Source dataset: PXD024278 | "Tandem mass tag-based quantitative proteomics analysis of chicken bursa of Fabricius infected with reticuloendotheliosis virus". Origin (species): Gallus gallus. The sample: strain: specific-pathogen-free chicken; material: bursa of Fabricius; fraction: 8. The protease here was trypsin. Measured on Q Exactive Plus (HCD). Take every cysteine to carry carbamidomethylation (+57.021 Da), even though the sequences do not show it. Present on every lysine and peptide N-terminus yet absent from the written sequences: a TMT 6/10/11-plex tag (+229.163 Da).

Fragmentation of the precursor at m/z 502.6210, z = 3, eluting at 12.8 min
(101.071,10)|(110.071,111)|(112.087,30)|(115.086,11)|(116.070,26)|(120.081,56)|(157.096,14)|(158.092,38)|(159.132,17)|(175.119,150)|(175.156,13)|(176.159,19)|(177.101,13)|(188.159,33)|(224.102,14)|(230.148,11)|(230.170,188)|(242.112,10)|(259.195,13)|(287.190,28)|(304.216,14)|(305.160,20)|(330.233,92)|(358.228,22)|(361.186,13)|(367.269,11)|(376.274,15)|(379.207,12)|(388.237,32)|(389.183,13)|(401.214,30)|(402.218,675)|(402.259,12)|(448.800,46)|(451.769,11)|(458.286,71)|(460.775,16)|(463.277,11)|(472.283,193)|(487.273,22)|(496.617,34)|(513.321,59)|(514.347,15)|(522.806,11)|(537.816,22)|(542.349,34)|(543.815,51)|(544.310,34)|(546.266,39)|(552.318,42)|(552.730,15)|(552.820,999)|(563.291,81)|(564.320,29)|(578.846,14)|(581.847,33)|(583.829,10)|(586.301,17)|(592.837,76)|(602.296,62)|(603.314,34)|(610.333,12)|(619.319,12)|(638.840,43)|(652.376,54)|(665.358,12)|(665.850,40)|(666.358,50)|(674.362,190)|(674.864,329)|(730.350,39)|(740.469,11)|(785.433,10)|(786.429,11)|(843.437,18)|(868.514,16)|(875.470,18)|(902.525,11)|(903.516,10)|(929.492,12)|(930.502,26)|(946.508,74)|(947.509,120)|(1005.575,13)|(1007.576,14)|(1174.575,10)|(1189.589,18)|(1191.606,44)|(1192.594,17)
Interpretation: GDPSKPSGFR
Confidence: very strong, 99%
Runners-up: n/a
Mods: only the fixed ones
Monoisotopic mass: 1504.8404 Da
Precursor error: +0.5 ppm
Intensity explained: 58%
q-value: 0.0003
Source protein: PDZ and LIM domain 1 (PDLIM1, A0A8V0ZLR0)
Location: 285-294
Explained peaks:
ion	m/z
y8(2+)	552.820
b2	402.218
b5(2+)	472.283
cleaved tag	230.170
y1	175.119
y5	563.291
b8(2+)	592.837
immonium F	120.081
y8-18(2+)	543.815
y5-17	546.266
y1-17	158.092
y8-17(2+)	544.310
PSK internal	542.349
p-18(3+)	496.617
immonium R-17	112.087
b7(2+)	564.320
b1	287.190
y2-17	305.160
b4	586.301
y6(2+)	460.775
y7	1007.576
PSG-18 internal	224.102
a1	259.195
PSGF internal	389.183
y3	379.207
y9(2+)	610.333
b5-18(2+)	463.277
y6-18(2+)	451.769
y6-18	902.525
PSG internal	242.112
b8-18(2+)	583.829
y6-17	903.516